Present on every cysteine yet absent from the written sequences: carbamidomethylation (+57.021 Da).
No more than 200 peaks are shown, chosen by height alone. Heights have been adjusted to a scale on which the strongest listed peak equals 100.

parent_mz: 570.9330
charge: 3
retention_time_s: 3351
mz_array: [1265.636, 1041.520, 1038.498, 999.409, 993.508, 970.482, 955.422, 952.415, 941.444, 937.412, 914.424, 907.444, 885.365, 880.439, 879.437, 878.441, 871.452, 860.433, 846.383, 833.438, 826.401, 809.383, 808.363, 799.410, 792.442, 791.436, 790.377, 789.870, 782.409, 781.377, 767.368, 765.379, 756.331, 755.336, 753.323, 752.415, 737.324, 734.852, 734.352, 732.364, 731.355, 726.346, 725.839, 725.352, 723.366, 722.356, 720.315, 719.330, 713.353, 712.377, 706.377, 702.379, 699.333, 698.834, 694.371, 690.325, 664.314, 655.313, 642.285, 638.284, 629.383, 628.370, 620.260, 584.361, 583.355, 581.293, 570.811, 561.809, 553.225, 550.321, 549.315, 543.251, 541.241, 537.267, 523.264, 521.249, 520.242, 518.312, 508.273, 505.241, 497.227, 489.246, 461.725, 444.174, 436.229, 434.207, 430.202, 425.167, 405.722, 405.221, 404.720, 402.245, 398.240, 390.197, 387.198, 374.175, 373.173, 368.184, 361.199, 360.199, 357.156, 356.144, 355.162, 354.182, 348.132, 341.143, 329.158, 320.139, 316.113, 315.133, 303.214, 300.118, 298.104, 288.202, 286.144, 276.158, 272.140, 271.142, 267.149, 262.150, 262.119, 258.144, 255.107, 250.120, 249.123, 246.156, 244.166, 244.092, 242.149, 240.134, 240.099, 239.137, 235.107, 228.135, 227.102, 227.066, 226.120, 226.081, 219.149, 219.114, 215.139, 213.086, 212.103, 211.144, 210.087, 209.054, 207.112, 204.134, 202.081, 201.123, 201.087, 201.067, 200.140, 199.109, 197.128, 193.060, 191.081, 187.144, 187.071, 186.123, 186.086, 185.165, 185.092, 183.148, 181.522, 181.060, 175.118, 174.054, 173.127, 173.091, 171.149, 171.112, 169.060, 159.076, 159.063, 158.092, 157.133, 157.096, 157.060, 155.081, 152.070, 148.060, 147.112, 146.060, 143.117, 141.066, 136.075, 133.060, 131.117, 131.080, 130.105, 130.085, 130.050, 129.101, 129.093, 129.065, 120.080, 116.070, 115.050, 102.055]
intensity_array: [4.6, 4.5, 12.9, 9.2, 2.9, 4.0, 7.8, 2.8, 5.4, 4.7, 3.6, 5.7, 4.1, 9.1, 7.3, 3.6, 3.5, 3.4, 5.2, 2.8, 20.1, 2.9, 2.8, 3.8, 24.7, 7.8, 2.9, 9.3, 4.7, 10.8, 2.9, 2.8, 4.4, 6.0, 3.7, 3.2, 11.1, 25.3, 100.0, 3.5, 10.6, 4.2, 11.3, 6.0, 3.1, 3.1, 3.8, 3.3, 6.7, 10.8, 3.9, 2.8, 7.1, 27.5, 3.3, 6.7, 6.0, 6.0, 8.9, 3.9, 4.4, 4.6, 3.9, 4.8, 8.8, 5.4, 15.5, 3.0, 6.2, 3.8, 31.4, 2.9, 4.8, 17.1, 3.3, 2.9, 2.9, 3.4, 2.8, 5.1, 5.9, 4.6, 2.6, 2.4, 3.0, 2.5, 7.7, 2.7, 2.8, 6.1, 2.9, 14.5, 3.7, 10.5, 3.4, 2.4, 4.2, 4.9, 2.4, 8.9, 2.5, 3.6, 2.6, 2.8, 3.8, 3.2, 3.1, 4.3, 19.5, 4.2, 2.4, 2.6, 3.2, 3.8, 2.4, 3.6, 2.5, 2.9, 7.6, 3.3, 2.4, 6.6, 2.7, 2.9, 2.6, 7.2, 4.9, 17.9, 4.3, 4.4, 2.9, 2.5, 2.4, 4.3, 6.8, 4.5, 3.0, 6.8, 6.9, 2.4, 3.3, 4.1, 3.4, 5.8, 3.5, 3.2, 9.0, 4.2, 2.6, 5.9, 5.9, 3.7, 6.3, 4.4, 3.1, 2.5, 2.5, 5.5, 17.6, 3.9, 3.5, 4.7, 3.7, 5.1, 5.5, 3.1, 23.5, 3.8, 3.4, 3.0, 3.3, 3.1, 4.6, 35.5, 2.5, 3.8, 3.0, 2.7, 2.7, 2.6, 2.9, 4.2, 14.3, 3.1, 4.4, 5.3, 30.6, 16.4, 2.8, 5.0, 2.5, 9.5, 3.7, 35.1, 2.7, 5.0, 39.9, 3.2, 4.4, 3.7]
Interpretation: DQASRDPDNYFNIR
Conf.: 0.99
PTMs: none
Chemical formula: C72H107N23O26
Calculated monoisotopic mass: 1709.7758 Da
Share of listed intensity explained: 34%
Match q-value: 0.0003
Assigned peaks:
- immonium F, 120.080
- immonium Y, 136.075
- y1-NH3+, 158.092
- y1+, 175.118
- b2-H2O+, 226.081
- b2-NH3+, 227.066
- b2+, 244.092
- y2+, 288.202
- b3-NH3+, 298.104
- b3+, 315.133
- y3+, 402.245
- int ASRD, 430.202
- b5-NH3+, 541.241
- y4+, 549.315
- y4+ 13C, 550.321
- y10++, 655.313
- y11-NH3++, 690.325
- y11++, 698.834
- y11++ 13C, 699.333
- y5+, 712.377
- y12-H2O++, 725.352
- y12-NH3++, 725.839
- y12-NH3++ 13C, 726.346
- y12++, 734.352
- y12++ 13C, 734.852
- y13-NH3++, 789.870
- y13-NH3++ 13C, 790.377
- b8+, 885.365
- y7+, 941.444
- b9+, 999.409
- y8+, 1038.498

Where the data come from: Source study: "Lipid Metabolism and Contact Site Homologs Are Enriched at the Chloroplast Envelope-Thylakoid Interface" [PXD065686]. The sample was prepared from Lathyrus oleraceus. Sample details: material: chloroplast membrane fraction; extract: sucrose gradient membrane fraction, in-gel tryptic digest. Peptides were generated by digestion with trypsin. The mass spectrometer used for acquisition was Orbitrap Eclipse.